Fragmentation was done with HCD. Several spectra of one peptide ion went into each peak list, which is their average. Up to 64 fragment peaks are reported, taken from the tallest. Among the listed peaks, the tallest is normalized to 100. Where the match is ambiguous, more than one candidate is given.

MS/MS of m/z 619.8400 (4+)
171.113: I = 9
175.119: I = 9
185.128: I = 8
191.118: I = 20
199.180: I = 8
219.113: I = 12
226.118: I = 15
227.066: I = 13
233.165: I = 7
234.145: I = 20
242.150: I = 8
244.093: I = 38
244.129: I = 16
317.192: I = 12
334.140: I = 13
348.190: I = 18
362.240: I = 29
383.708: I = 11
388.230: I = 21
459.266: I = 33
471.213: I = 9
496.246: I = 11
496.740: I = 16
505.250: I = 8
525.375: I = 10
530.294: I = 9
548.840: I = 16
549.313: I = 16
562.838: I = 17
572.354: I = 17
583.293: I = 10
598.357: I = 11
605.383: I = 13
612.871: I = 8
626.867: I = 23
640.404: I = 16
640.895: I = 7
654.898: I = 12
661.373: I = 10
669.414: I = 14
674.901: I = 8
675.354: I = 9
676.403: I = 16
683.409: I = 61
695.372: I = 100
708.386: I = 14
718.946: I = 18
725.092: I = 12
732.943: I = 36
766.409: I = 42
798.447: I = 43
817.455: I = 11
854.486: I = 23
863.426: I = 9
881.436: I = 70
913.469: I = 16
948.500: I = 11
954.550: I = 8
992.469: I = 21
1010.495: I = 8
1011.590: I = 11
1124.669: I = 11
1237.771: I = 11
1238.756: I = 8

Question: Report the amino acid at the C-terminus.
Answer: R = arginine.

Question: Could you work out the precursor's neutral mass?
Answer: Computed: 2475.331 Da. Method: (m/z − 1.00728) × 4.

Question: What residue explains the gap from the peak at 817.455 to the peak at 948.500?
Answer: Observed difference: 131.045. Matching residue: methionine (M). Residue mass: 131.040.

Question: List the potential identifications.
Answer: LAKNYAVGMLFLNKDPELAAAAR - near certain, 99%

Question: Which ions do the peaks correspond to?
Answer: 175.119 -> y1, 317.192 -> y3, 388.230 -> y4, 459.266 -> y5, 572.354 -> y6, 798.447 -> y8, 913.469 -> y9, 708.386 -> y13(2+), 185.128 -> b2, 661.373 -> b6, 817.455 -> b8, 948.500 -> b9

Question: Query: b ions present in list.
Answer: b2, b6, b8 and b9.